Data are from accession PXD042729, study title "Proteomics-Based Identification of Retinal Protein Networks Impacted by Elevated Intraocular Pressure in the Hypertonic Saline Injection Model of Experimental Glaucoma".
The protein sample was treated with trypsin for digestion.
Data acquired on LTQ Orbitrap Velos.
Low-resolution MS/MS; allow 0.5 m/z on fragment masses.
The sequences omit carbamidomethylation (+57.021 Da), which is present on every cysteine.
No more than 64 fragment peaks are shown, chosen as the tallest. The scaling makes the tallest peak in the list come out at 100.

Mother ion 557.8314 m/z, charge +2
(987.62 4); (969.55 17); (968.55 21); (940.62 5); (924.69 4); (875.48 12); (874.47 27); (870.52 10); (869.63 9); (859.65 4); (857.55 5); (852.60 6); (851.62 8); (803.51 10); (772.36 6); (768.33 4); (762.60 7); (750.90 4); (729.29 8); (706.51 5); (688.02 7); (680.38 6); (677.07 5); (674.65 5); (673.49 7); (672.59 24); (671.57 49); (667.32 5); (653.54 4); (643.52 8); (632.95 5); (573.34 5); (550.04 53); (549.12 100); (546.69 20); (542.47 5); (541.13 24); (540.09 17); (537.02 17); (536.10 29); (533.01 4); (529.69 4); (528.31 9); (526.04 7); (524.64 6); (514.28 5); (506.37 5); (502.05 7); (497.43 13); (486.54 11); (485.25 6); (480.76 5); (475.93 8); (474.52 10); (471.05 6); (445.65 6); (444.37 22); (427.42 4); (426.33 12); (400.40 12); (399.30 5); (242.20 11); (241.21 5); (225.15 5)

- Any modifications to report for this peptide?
  No, none.

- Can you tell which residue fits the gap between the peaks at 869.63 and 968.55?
  Subtraction gives 98.92, which matches the residue mass of valine (V) (99.07).

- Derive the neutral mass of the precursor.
  (m/z − 1.00728) × 2 = 1113.648 Da.

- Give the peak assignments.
  671.57 (y6), 857.55 (y8), 869.63 (b8), 968.55 (b9), 241.21 (b2-NH3), 851.62 (b8-H2O), 643.52 (a6), 426.33 (b4-H2O or y4-H2O), 444.37 (b4 or y4), 549.12 (parent-H2O++), 672.59 (y6 iso1)

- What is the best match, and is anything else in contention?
  TRVSNLPTVK
ID confidence: very high, 98%

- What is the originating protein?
  Glutathione S-transferase alpha-3 (Gsta3, P04904), residues 186 to 195 (shared; other genes: 1).

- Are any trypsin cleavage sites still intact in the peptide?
  n = 1; after R2.

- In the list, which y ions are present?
  y6 and y8.

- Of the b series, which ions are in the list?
  b8 and b9.